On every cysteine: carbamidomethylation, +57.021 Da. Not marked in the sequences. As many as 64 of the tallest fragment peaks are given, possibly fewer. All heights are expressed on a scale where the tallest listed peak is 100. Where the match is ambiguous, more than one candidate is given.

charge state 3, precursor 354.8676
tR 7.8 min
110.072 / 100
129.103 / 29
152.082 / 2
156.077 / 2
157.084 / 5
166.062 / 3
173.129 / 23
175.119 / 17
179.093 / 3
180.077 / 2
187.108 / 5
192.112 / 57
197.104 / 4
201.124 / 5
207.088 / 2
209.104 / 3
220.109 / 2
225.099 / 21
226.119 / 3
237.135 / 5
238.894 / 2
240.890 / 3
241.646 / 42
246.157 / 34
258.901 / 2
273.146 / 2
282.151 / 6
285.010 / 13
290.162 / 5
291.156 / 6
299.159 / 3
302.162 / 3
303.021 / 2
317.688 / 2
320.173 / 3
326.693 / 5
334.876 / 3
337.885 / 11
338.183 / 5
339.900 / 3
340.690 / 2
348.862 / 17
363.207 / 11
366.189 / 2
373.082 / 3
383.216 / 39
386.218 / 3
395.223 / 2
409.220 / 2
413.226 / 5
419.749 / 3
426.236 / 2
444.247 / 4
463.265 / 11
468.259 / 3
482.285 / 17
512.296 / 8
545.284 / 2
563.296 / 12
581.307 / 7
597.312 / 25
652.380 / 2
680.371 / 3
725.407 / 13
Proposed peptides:
  HSIKDVHAR, confident
PTMs: none
Molecular formula: C45H75N17O13
Precursor mass error: +7.5 ppm
Matched intensity: 79%
Bonds covered: 8 of 8
Source protein: High affinity nerve growth factor receptor (NTRK1, P04629)
Residues: 772-780
Measured neutral mass: 1061.581 Da
Order not fixed by the main ion series: none
Fragment ions:
175.119  y1
246.157  y2
383.216  y3
192.112  y3(2+)
482.285  y4
241.646  y4(2+)
597.312  y5
299.159  y5(2+)
725.407  y6
363.207  y6(2+)
419.749  y7(2+)
463.265  y8(2+)
225.099  b2
338.183  b3
581.307  b5
291.156  b5(2+)
680.371  b6
340.690  b6(2+)
409.220  b7(2+)
366.189  y3-NH3
207.088  b2-H2O
320.173  b3-H2O
563.296  b5-H2O
282.151  b5-H2O(2+)
197.104  a2
652.380  a6
348.862  p-H2O(3+)
173.129  internal-SI-CO
201.124  internal-SI
209.104  internal-HA
237.135  internal-VH
444.247  internal-SIKD
110.072  immonium H

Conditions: Sampled organism(s): Homo sapiens. The sample: strain: SH-SY5Y; material: cells; genotype: tetracycline-inducible TrkA expression, induced; treatment: NGF, unstimulated control (SILAC mix); method: Q Exactive, triple SILAC labelling; extract: TrkA interactome pull-down; silac time points: 0, 5, 10 min. Enzymatic digestion was performed using trypsin. The method of fragmentation was HCD.